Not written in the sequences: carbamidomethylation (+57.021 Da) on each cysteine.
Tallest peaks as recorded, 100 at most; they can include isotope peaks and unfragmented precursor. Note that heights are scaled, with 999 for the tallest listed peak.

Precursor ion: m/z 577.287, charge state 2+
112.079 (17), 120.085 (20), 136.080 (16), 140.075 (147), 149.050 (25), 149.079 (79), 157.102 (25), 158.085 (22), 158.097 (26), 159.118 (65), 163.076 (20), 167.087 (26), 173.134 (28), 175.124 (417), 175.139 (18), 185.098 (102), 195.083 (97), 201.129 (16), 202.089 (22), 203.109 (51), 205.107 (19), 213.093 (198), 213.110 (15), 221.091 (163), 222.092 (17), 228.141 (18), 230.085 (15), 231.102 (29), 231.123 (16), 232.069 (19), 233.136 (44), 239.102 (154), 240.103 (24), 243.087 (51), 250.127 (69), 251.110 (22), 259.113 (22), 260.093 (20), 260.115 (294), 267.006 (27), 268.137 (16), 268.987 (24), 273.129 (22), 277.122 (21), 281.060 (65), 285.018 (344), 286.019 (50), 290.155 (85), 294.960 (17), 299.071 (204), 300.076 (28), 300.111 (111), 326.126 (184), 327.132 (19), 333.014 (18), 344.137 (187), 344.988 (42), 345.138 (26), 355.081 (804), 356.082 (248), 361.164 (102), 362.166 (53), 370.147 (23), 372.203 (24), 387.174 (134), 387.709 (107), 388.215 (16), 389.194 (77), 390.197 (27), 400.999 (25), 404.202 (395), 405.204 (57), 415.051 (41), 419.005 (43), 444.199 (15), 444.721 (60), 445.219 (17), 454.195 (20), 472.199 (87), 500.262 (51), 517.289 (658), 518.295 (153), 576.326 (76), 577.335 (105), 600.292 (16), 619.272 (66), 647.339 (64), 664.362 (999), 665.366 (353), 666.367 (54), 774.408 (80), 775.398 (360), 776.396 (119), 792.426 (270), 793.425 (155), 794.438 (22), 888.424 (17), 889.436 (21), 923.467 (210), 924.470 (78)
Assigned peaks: 792.426: y(6); 923.467: y(7) +M; 775.398: y(6)-NH3; 387.709: y(6)-H2O^2; 388.215: y(6)-H2O^2 isotope; 776.396: y(6)-NH3 isotope; 793.425: y(6) isotope; 924.470: y(7) isotope
Leading candidate: ETMKFLNDR (0.85); or another sequence or form (0.15)
Chemical formula: C49H80N14O16S | Monoisotopic mass: 1152.5597 Da | Source protein: Keratin, type I cuticular Ha7 (KRT37, O76014) | Location: 106-114 | Organism: Homo sapiens | Order not fixed by the main ion series: E1-T2, K4-R9

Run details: Source organism: Homo sapiens. The peptides result from digestion with trypsin. The data were collected using HCD fragmentation.